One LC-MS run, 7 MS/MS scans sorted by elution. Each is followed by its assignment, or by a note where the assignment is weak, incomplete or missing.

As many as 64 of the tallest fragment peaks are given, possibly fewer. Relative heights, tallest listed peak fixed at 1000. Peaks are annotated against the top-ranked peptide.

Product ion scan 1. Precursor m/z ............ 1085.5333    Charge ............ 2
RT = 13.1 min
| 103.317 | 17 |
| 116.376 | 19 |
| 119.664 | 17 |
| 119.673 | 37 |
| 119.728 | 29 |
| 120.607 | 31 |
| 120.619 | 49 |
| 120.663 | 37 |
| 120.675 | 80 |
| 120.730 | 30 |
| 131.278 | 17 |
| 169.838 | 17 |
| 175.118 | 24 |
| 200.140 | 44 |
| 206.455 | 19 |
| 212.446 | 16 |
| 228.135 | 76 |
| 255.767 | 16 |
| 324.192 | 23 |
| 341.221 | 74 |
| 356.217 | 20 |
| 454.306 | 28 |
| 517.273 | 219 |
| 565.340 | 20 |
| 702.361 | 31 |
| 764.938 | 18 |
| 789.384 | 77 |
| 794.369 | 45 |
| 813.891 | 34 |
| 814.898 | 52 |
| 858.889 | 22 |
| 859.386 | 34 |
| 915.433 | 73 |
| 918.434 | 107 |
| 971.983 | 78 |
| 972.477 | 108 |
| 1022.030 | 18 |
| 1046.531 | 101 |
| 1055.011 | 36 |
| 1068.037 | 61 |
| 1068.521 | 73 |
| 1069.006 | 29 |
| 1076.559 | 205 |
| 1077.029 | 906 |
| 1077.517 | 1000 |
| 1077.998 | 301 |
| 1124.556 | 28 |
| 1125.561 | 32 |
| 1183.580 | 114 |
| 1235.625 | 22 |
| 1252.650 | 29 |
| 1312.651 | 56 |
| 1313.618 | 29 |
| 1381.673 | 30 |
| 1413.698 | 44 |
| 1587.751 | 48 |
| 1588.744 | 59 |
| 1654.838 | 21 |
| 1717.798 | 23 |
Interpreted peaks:
y1	175.118
a2	200.140
b2	228.135
b3-17	324.192
b3	341.221
b4	454.306
y5	517.273
b5-18	565.340
y7	702.361
y8	789.384
y14^2+	794.369
y15^2+	858.889
y15^2+ 13C	859.386
y16^2+	915.433
y9	918.434
y17^2+	971.983
y17^2+ 13C	972.477
y10	1046.531
prec-17^2+	1077.029
b9	1124.556
b9 13C	1125.561
y11	1183.580
b10-17	1235.625
b10	1252.650
y12	1312.651
b11	1381.673
y13	1413.698
y14	1587.751
y14 13C	1588.744
ID: QVILEC[+71.0371]TEHKESGQPGTSR [0.90]

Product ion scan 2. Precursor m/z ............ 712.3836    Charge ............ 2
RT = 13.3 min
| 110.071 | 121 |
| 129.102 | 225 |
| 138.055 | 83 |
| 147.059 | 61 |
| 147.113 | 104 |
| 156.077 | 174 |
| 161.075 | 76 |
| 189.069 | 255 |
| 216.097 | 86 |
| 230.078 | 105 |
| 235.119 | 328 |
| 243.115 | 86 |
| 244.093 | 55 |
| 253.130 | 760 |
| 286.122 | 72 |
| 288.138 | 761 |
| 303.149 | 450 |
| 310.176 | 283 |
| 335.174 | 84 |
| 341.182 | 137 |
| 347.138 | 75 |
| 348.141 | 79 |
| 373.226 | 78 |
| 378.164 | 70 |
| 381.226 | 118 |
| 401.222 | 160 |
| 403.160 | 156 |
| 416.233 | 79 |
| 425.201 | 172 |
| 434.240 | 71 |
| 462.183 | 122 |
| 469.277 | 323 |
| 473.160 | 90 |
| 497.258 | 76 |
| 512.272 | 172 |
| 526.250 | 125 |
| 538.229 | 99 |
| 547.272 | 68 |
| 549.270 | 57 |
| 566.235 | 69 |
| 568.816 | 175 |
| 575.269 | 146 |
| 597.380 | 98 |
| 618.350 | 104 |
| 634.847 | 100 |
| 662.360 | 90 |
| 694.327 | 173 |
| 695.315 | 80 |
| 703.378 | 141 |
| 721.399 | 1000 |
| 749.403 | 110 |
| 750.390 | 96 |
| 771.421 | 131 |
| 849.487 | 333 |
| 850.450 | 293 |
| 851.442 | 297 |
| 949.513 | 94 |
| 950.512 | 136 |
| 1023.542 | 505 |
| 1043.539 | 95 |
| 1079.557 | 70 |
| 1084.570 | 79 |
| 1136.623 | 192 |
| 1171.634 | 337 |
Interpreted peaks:
H immonium	110.071
y1	156.077
a2	161.075
b2	189.069
y2-18	235.119
y2	253.130
b3	288.138
internal C[+71.0371]K	303.149
internal PGSV	341.182
a4	373.226
y3	381.226
b4	401.222
internal IC[+71.0371]K	416.233
internal PGSVK	469.277
y9^2+	512.272
a5	547.272
y10^2+	568.816
b5	575.269
y11^2+	618.350
b12^2+	634.847
prec-18^2+	703.378
y7	721.399
y8	849.487
y9	1023.542
b10	1043.539
y10	1136.623
b11	1171.634
ID: GMVIC[+71.0371]KPGSVKPH [0.90]

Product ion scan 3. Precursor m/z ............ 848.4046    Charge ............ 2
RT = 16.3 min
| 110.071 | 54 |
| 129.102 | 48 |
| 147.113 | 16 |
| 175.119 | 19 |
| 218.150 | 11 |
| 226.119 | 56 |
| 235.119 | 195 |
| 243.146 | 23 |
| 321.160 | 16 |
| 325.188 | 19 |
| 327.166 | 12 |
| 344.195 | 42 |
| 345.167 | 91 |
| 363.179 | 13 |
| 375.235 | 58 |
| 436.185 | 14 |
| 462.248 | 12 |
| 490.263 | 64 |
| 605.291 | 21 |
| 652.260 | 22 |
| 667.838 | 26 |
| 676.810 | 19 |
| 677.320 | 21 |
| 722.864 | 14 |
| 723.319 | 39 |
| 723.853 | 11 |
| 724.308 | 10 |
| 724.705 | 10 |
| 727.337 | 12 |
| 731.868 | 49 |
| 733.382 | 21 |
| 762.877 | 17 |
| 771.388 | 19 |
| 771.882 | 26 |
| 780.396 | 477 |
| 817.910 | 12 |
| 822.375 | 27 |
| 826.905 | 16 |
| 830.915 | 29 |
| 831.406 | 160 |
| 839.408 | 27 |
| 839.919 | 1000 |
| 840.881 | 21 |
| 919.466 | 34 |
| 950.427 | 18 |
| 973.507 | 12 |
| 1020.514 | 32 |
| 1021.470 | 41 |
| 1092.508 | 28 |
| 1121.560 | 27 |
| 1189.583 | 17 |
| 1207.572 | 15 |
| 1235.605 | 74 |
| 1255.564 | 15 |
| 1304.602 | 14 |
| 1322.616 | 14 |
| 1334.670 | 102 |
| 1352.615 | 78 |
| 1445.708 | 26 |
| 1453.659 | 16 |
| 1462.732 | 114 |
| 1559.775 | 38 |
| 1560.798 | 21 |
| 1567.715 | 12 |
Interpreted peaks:
y1-18	129.102
y1	147.113
y2	218.150
b2-17	226.119
b2	243.146
y3	321.160
b3-17	327.166
b3	344.195
y4	436.185
y6	652.260
y13^2+	676.810
y14^2+	727.337
y8	822.375
prec-18^2+	839.408
y9	950.427
b9	973.507
y10	1021.470
y11	1092.508
y12	1255.564
y13	1352.615
y14	1453.659
y15	1567.715
ID: KNTPYAAQVASEDCAK [0.90]

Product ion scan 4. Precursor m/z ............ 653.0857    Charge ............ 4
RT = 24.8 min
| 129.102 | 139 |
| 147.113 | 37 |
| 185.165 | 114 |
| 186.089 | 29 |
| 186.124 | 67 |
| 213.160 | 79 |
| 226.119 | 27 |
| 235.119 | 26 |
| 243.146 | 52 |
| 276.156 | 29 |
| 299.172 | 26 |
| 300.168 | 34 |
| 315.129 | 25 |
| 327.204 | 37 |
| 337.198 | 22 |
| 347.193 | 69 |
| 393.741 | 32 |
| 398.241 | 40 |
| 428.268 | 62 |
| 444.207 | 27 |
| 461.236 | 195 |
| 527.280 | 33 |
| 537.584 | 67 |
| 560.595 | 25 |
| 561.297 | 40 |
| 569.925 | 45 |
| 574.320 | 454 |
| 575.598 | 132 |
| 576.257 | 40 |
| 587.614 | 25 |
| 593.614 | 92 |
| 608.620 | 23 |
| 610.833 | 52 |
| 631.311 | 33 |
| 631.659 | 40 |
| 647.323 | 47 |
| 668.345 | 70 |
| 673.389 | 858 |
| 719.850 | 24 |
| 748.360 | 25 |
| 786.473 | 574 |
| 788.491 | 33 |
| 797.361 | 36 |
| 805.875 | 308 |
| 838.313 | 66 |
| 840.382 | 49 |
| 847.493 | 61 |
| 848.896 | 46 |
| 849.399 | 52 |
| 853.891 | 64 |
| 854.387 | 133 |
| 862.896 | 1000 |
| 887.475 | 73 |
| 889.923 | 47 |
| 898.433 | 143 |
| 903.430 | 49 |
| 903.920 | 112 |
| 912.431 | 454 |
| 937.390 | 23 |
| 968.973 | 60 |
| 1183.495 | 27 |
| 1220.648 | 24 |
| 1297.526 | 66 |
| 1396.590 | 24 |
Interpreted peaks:
y1-18	129.102
y1	147.113
internal VI-28	185.165
internal NA	186.089
b2	186.124
internal VI	213.160
internal PH	235.119
internal KN	243.146
y2	276.156
internal INA	299.172
b3	300.168
internal NAE	315.129
internal NVI	327.204
y6^2+	337.198
y3	347.193
y7^2+	393.741
internal VINA	398.241
y4-17	444.207
y4	461.236
b15^3+	537.584
b10^2+	561.297
y5	574.320
b16^3+	575.598
b17^3+	608.620
b11^2+	610.833
b12^2+	668.345
y6	673.389
b13^2+	719.850
b14^2+	748.360
y7	786.473
b15-17^2+	797.361
b15^2+	805.875
b16-18^2+	853.891
b16-17^2+	854.387
b16^2+	862.896
b8	887.475
b17-18^2+	903.430
b17-17^2+	903.920
b17^2+	912.431
b18^2+	968.973
b11	1220.648
ID: GKNKPNFTPHVDCGDNVIVINAEK [0.90]

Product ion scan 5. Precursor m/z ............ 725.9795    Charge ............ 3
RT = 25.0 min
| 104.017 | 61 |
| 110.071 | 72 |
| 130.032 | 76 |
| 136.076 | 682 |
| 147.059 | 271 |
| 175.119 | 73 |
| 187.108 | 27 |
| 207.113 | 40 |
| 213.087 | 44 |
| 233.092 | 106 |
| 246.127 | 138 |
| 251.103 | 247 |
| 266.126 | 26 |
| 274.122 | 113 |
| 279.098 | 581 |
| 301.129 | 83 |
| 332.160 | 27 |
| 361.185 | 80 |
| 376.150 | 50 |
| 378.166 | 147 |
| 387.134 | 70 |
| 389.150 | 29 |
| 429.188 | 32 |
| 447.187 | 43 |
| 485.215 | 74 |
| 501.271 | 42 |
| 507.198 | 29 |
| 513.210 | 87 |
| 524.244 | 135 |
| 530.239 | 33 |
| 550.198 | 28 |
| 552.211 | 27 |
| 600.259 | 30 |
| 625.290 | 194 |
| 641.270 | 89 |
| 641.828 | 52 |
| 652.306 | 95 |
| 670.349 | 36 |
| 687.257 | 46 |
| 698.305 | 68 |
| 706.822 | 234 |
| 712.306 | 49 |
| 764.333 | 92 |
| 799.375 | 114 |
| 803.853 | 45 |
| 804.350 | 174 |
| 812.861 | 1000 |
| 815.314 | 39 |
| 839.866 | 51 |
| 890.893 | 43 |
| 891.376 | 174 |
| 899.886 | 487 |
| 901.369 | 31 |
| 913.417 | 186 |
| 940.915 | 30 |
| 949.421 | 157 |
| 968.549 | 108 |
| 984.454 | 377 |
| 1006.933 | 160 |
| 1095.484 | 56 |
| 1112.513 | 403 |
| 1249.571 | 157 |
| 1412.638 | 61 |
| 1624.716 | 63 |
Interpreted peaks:
H immonium	110.071
Y immonium	136.076
y1	175.119
internal PD	213.087
internal VC[+71.0371]-28	246.127
a2	251.103
internal HQ	266.126
internal VC[+71.0371]	274.122
b2	279.098
internal YH	301.129
y3	361.185
internal PDY	376.150
b3	378.166
internal C[+71.0371]PD	387.134
internal DVC[+71.0371]	389.150
internal YHQ	429.188
internal PDYH	513.210
y4	524.244
internal C[+71.0371]PDY	550.198
b4	552.211
y14^3+	600.259
y10^2+	625.290
internal PDYHQ	641.270
y5	652.306
y11-17^2+	698.305
y11^2+	706.822
internal PDYHQA	712.306
y12^2+	764.333
y6	799.375
y13-18^2+	803.853
y13-17^2+	804.350
y13^2+	812.861
y14-17^2+	891.376
y14^2+	899.886
y7	913.417
y15-17^2+	940.915
y15^2+	949.421
y8	984.454
y16^2+	1006.933
y9-17	1095.484
y9	1112.513
y10	1249.571
y11	1412.638
y13	1624.716
ID: YDVC[+71.0371]PDYHQANFQYGER [0.90]

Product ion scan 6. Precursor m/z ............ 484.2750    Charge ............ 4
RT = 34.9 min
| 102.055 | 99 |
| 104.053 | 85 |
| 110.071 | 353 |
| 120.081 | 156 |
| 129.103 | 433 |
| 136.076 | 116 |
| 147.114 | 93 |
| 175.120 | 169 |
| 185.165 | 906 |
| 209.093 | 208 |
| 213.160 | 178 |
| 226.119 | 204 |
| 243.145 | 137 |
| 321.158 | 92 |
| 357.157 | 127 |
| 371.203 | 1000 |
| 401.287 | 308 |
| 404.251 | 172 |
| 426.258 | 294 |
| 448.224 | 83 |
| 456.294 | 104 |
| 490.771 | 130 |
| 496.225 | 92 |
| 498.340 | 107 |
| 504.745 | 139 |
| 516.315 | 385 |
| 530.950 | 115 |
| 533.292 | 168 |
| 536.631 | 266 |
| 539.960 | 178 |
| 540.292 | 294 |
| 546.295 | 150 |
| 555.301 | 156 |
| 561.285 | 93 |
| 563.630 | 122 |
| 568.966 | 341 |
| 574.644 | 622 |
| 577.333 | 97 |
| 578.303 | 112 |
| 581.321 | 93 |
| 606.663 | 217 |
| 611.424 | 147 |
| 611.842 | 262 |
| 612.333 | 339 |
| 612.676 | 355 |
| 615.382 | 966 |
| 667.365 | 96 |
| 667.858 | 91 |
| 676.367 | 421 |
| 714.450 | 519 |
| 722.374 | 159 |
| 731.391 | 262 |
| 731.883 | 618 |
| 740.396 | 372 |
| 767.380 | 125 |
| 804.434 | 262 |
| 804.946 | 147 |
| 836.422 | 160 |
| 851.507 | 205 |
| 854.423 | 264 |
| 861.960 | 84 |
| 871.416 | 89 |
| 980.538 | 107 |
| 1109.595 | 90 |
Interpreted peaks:
E immonium	102.055
H immonium	110.071
y1	175.120
a2	185.165
b2	213.160
internal NK	243.145
internal NKQ	371.203
y3	401.287
y7^2+	426.258
y4	516.315
y13^3+	536.631
y9-18^2+	546.295
y9^2+	555.301
y14^3+	574.644
y10^2+	611.842
y15^3+	612.333
y5	615.382
y11-18^2+	667.365
y11-17^2+	667.858
y11^2+	676.367
y6	714.450
y12-18^2+	731.391
y12-17^2+	731.883
y12^2+	740.396
y13^2+	804.434
y7	851.507
y9	1109.595
ID: VINKQELEEHVVDLLR [0.99]
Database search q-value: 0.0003

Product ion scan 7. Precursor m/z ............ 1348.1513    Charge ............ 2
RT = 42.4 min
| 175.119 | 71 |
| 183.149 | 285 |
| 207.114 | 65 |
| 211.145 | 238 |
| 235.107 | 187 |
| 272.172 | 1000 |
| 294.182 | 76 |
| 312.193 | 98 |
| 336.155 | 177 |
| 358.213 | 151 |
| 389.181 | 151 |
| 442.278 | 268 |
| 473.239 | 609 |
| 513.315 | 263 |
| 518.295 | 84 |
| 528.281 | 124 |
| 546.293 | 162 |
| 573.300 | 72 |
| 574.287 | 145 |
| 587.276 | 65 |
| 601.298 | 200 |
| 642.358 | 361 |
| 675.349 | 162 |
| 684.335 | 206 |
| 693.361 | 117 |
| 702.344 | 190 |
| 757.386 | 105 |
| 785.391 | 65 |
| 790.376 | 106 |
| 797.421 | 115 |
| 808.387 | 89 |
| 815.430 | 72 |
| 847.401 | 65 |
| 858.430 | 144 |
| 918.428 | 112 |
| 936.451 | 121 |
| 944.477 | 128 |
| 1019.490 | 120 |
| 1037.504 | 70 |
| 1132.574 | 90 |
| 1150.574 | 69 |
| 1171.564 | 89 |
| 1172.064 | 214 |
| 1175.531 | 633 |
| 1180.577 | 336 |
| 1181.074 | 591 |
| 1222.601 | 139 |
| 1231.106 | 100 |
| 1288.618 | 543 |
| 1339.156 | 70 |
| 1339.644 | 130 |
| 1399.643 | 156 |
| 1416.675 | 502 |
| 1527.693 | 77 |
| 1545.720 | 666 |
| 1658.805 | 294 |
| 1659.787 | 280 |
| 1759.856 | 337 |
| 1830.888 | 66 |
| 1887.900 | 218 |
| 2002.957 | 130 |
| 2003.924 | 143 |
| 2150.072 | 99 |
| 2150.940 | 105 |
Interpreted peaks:
y1	175.119
internal PI-28	183.149
a2	207.114
internal PI	211.145
b2	235.107
y2	272.172
internal TPI-18	294.182
internal TPI	312.193
b3	336.155
internal PIF	358.213
y4	442.278
internal PIFD	473.239
y5	513.315
a5	518.295
b5-18	528.281
b5	546.293
internal PIFDGA	601.298
y6	642.358
b6-18	675.349
b6	693.361
y7	757.386
b7-18	790.376
b7	808.387
b8-18	847.401
y8	858.430
b9-18	918.428
b9	936.451
b10-18	1019.490
b10	1037.504
b11-18	1132.574
b11	1150.574
y22-18^2+	1171.564
y22-17^2+	1172.064
y11	1175.531
y22^2+	1180.577
y22^2+ 13C	1181.074
y23^2+	1231.106
y12	1288.618
prec-18^2+	1339.156
prec-17^2+	1339.644
y13-17	1399.643
y13	1416.675
y14-18	1527.693
y14	1545.720
y15	1658.805
y16	1759.856
y17	1830.888
y18	1887.900
y19	2002.957
ID: YATPIFDGATLEQIN[-17.0265]GYTDEAGIPR [0.70]

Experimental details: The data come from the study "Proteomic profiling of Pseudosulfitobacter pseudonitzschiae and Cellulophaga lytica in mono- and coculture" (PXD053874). The study's record names Cellulophaga lytica and Pseudosulfitobacter pseudonitzschiae. Experimental condition: material: cells from agar colonies; medium: RMAR agar (1.2% agar). Digested with trypsin. Setup: Orbitrap Exploris 480, HCD.